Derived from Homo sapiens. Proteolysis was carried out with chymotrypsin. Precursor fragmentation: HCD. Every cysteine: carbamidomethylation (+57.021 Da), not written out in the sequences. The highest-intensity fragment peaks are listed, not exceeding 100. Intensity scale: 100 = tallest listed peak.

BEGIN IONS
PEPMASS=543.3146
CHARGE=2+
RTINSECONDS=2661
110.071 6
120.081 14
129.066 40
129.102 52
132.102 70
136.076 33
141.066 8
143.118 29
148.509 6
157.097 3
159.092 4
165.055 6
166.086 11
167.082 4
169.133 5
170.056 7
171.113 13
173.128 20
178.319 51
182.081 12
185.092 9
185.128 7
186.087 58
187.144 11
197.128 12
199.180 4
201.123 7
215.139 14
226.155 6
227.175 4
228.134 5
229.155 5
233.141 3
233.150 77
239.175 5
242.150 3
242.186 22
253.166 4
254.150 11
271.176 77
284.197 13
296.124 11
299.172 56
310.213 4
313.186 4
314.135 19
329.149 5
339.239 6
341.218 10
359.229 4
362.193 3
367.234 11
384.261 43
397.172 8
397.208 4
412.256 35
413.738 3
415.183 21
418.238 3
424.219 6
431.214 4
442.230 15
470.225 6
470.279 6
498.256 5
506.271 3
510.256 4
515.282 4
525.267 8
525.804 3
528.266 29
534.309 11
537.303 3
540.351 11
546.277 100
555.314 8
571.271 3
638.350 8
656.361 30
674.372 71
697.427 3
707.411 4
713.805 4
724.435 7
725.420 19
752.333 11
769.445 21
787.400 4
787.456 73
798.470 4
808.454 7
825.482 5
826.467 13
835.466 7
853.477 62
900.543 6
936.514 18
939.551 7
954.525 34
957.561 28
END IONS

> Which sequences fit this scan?
GAGLLKPSETL
Assignment confidence: confident

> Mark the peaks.
129.066: b2
132.102: y1
143.118: internal GL-CO
157.097: internal PS-CO
167.082: internal PS-H2O
171.113: internal GL
185.092: internal PS
186.087: b3
199.180: internal LL-CO
215.139: y2-H2O
226.155: internal KP
227.175: internal LL
233.150: y2
242.150: internal AGL
242.186: internal LK
271.176: a4
284.197: internal GLL
296.124: internal PSE-H2O
299.172: b4
313.186: internal KPS
314.135: internal PSE
339.239: internal LKP
362.193: y3
384.261: a5
412.256: b5
415.183: internal PSET
418.238: b9-H2O++
431.214: y4-H2O
442.230: internal KPSE
470.279: y9-H2O++
528.266: y5-H2O
534.309: parent-H2O++
540.351: b6
546.277: y5
656.361: y6-H2O
674.372: y6
707.411: b8-NH3
724.435: b8
769.445: y7-H2O
787.456: y7
825.482: a9
835.466: b9-H2O
853.477: b9
900.543: y8
936.514: b10-H2O
939.551: y9-H2O
954.525: b10
957.561: y9